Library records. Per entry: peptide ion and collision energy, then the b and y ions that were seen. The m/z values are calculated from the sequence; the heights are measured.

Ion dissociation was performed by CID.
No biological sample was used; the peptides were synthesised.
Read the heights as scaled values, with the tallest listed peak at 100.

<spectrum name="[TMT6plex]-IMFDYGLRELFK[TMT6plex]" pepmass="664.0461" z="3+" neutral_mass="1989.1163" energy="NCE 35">
<MZ>343.254 376.276 474.295 517.832 523.344 613.334 621.363 627.874 636.428 677.855 736.390 758.922 765.471 824.442 899.453 956.475</MZ>
<y>2 3 2 1 4 2 2 100 4 1 37 2 3 7 2 2</y>
<ann>"b1" "y1" "b2" "y6++" "y2" "b8++" "b3" "y8++" "y3" "b9++" "b4" "y10++" "y4" "y11++" "b5" "b6"</ann>
</spectrum>

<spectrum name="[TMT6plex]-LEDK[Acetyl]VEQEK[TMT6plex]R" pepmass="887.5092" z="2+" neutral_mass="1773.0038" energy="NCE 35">
<MZ>343.254 472.297 532.377 587.324 594.351 651.864 661.419 716.386 757.429 789.478 800.453 856.498 918.521 985.540 1017.589 1113.599 1187.695 1242.641 1302.721 1431.764 1599.899</MZ>
<y>5 9 26 44 32 9 2 3 14 12 9 100 8 15 4 3 26 15 5 5 7</y>
<ann>"b1" "b2" "y2" "b3" "y7++" "y8++" "y3" "y9++" "b4" "y4" "b9++" "b5" "y5" "b6" "y6" "b7" "y7" "b8" "y8" "y9" "b9"</ann>
</spectrum>

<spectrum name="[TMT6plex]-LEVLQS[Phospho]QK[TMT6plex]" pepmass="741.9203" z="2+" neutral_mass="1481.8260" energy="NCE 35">
<MZ>343.254 376.276 472.297 504.334 506.276 570.797 571.365 671.333 684.449 799.391 812.508 912.475 1011.544 1107.565 1140.586</MZ>
<y>9 16 25 42 1 3 26 10 100 1 21 10 9 1 2</y>
<ann>"b1" "y1" "b2" "y2" "y6++" "y7++" "b3" "y3" "b4" "y4" "b5" "y5" "y6" "b7" "y7"</ann>
</spectrum>

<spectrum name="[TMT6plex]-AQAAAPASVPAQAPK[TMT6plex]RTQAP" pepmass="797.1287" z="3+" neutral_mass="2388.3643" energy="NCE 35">
<MZ>301.207 429.266 500.303 513.817 549.335 571.340 572.315 613.364 642.377 648.883 697.409 739.430 746.943 810.467 825.978 874.504 897.499 909.536 929.573 945.542 981.060 987.586 996.568 1026.626 1038.110 1045.089 1093.620 1097.663 1164.657 1225.721 1292.716 1296.759 1363.753 1393.811 1579.912 1650.949 1748.002</MZ>
<y>6 22 22 10 8 41 16 4 100 3 92 5 17 5 2 92 18 29 2 35 31 2 24 29 2 29 1 15 4 4 2 3 4 48 2 2 6</y>
<ann>"b1" "b2" "b3" "y7++" "y8++" "b4" "y5" "y9++" "b5" "y10++" "y11++" "b6" "y12++" "b7" "y14++" "y15++" "b8" "b15++" "y6" "y17++" "y18++" "b16++" "b9" "y7" "b17++" "y19++" "b10" "y8" "b11" "y9" "b12" "y10" "b13" "y11" "y13" "y14" "y15"</ann>
</spectrum>

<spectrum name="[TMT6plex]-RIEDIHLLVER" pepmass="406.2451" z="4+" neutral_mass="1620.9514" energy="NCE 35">
<MZ>175.119 258.661 304.162 315.203 331.861 369.556 372.216 383.732 386.271 403.230 428.758 440.274 483.287 497.288 497.788 516.314 553.830 610.372 629.398 743.425</MZ>
<y>12 1 5 5 20 16 68 5 2 1 7 25 15 2 100 28 25 3 11 1</y>
<ann>"y1" "y4++" "y2" "y5++" "b6+++" "b7+++" "b4++" "y6++" "b1" "y3" "b5++" "y7++" "b10+++" "b6++" "y8++" "y4" "b7++" "b8++" "y5" "b4"</ann>
</spectrum>

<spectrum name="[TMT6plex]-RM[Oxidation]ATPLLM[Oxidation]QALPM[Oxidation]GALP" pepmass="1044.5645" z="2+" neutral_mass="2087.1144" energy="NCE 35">
<MZ>601.301 687.875 705.392 744.417 866.461 894.972 915.528 930.491 987.033 1028.612 1175.648 1374.744 1487.828</MZ>
<y>11 5 8 8 24 3 3 38 100 3 3 5 27</y>
<ann>"y6" "b10++" "b4" "b11++" "b13++" "b14++" "b6" "b15++" "b16++" "b7" "b8" "b10" "b11"</ann>
</spectrum>

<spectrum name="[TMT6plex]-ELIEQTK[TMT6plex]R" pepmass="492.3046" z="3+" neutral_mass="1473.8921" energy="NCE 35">
<MZ>175.119 266.692 317.216 359.213 381.245 445.766 472.297 502.309 532.377 558.851 585.381 633.424 650.897 714.424 761.483 842.482 943.530</MZ>
<y>23 5 3 33 100 10 67 10 3 51 51 5 92 74 3 5 3</y>
<ann>"y1" "y2++" "y3++" "b1" "y4++" "y5++" "b2" "y6++" "y2" "y7++" "b3" "y3" "b7++" "b4" "y4" "b5" "b6"</ann>
</spectrum>

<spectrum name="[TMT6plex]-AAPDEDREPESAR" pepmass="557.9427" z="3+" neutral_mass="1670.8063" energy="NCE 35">
<MZ>175.119 246.156 280.145 301.207 333.188 344.667 372.244 422.717 462.231 480.231 492.751 544.752 559.283 584.324 605.799 650.792 670.320 686.310 688.326 713.367 749.355 828.394</MZ>
<y>5 1 2 5 15 2 13 55 2 76 14 100 1 59 1 3 21 3 8 35 19 17</y>
<ann>"y1" "y2" "y5++" "b1" "y3" "y6++" "b2" "y7++" "y4" "y8++" "b7++" "y9++" "y5" "b4" "b9++" "y11++" "b10++" "y12++" "y6" "b5" "b12++" "b6"</ann>
</spectrum>

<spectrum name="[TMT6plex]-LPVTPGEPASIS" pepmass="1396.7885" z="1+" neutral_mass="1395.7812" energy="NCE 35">
<MZ>440.307 474.256 539.375 640.423 757.373 794.497 858.420 923.540 1020.593 1054.542 1091.630 1178.662 1291.746</MZ>
<y>2 9 22 62 51 8 22 100 3 53 15 25 62</y>
<ann>"b2" "y5" "b3" "b4" "y8" "b6" "y9" "b7" "b8" "y11" "b9" "b10" "b11"</ann>
</spectrum>